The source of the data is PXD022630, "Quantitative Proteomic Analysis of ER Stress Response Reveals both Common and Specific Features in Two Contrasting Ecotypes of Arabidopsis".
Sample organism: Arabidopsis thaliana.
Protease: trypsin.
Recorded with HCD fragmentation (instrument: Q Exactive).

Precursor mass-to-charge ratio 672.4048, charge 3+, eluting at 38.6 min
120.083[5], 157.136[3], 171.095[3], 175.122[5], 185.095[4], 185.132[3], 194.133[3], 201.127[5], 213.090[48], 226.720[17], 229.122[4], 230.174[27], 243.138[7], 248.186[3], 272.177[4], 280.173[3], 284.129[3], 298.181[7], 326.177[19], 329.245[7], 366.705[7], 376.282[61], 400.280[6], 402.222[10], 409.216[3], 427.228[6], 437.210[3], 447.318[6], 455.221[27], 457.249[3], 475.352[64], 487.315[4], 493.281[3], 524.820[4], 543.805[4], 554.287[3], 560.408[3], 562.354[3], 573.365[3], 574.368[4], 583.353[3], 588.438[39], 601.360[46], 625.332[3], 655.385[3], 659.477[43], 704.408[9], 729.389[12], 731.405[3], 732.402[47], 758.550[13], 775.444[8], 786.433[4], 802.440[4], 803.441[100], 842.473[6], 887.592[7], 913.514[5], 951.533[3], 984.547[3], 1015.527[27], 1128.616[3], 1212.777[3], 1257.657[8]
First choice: [TMT6plex]-VASNMAPDLEVAIVK[TMT6plex]
Estimated confidence: confident, 99%
Not ruled out: none
Elemental formula: C84[13C]8H157N19[15N]2O26S
Calculated monoisotopic mass: 2014.1538 Da
Error: +19.2 ppm
Intensity explained: 81%
Bond coverage: 13 of 14
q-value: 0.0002
Order not shown by the fragments: P7-D8
What each peak is: {"157.136": "internal AI-CO", "185.095": "internal PD-CO", "185.132": "internal AI", "201.127": "internal DL-CO", "213.090": "internal PD", "229.122": "internal DL", "230.174": "cleaved tag", "243.138": "internal LE", "284.129": "internal APD", "326.177": "internal PDL", "329.245": "b1+", "376.282": "y1+", "400.280": "b2+", "455.221": "internal PDLE", "475.352": "y2+", "487.315": "b3+", "554.287": "internal PDLEV", "573.365": "a4+", "583.353": "b4-H2O+", "588.438": "y3+", "601.360": "b4+", "625.332": "internal PDLEVA", "659.477": "y4+", "704.408": "a5+", "732.402": "b5+", "758.550": "y5+", "775.444": "a6+", "803.441": "b6+", "887.592": "y6+", "1015.527": "b8+", "1128.616": "b9+", "1257.657": "b10+"}